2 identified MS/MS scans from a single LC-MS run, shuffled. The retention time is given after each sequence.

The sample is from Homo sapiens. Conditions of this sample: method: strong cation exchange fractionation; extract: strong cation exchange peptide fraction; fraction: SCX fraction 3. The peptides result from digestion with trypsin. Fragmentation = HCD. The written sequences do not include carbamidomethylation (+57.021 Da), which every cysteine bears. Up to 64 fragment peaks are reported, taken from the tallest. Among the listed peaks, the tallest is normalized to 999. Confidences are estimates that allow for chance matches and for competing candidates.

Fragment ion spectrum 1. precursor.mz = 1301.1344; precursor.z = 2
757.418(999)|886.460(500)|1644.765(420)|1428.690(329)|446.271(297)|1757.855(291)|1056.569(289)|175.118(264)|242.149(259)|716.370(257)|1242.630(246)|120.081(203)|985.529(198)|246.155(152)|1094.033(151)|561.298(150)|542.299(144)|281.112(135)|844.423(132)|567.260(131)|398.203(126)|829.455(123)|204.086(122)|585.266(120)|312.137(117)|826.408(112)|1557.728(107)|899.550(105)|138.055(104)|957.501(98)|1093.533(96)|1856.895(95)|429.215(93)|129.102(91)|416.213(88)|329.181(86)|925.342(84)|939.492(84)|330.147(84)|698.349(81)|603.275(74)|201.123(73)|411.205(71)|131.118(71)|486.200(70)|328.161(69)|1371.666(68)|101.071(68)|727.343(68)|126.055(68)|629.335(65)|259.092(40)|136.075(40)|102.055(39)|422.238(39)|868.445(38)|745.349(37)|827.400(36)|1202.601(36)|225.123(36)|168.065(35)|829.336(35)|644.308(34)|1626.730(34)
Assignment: IQSSPMTVISEGEGEAVEPVDSIAR
Certainty: 0.99
Alternatives: nothing close
Explained peaks: 101.071 immonium Q | 102.055 immonium E | 175.118 y1 | 201.123 internal TV | 225.123 b2-NH3 | 242.149 b2 | 246.155 y2 | 312.137 internal PMT-H2O | 329.181 b3 | 330.147 internal PMT | 398.203 b4-H2O | 416.213 b4 | 429.215 internal PMTV | 446.271 y4 | 542.299 internal PMTVI | 561.298 y5 | 629.335 internal PMTVIS | 644.308 b6 | 727.343 b7-H2O | 745.349 b7 | 757.418 y7 | 826.408 b8-H2O | 827.400 b8-NH3 | 844.423 b8 | 868.445 y8-H2O | 886.460 y8 | 939.492 b9-H2O | 957.501 b9 | 985.529 y9 | 1056.569 y10 | 1093.533 y21++ | 1094.033 y21++ M+1 | 1242.630 y12 | 1371.666 y13 | 1428.690 y14 | 1557.728 y15 | 1644.765 y16 | 1757.855 y17
Elution time: 121.0 minutes

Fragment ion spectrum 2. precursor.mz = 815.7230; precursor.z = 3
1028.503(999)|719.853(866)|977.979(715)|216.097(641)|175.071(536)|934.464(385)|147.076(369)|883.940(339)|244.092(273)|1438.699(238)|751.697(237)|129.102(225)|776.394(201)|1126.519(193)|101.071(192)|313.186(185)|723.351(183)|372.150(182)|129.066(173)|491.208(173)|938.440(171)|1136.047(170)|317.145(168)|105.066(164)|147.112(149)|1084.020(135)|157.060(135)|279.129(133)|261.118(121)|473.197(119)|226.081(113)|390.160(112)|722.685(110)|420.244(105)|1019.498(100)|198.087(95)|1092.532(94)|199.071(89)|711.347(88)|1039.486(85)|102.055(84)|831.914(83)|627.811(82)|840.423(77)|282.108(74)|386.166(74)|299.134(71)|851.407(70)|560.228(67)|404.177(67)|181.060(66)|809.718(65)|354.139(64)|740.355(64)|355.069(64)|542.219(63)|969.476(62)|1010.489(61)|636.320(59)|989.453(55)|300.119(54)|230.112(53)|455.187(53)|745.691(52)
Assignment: SSSQTSTSQLPSKSTSQSSESSVK
Certainty: 0.99
Alternatives: nothing close
Explained peaks: 101.071 immonium Q | 102.055 immonium E | 129.102 y1-H2O | 147.076 a2 | 147.112 y1 | 157.060 b2-H2O | 175.071 b2 | 198.087 internal SQ-H2O | 216.097 internal SQ | 230.112 internal QT | 244.092 b3-H2O | 299.134 internal SQT-H2O | 313.186 internal PSK | 317.145 internal SQT | 372.150 b4-H2O | 390.160 b4 | 404.177 internal SSQT | 420.244 y4 | 473.197 b5-H2O | 491.208 b5 | 560.228 b6-H2O | 627.811 y12++ | 636.320 y6 | 719.853 y14++ | 723.351 y7 | 776.394 y15++ | 809.718 prec-H2O+++ | 831.914 y16-NH3++ | 840.423 y16++ | 851.407 y8 | 883.940 y17++ | 934.464 y18++ | 938.440 y9 | 977.979 y19++ | 989.453 b10-H2O | 1019.498 y20-H2O++ | 1028.503 y20++ | 1039.486 y10 | 1084.020 y21-NH3++ | 1092.532 y21++ | 1126.519 y11 | 1136.047 y22++ | 1438.699 y14
Elution time: 21.4 minutes